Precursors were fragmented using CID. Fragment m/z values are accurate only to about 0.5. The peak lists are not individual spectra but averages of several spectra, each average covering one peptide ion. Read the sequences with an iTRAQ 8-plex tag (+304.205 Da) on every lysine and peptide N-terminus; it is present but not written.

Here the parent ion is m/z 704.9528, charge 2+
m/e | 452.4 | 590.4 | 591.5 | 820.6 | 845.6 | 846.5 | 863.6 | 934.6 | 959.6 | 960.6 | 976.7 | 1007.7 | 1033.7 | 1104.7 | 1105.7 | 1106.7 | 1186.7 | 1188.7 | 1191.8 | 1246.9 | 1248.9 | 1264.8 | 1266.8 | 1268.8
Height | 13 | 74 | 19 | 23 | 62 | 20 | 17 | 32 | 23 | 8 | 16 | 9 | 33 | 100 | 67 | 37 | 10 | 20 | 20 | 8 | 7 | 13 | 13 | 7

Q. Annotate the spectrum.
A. 934.6 is y6 | 1033.7 is y7 +V | 590.4 is b3 +AVD | 845.6 is b6 +AAL | 591.5 is b3 M+1 | 846.5 is b6 M+1

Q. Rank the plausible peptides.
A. AVDAALIK
ID confidence: high, 95%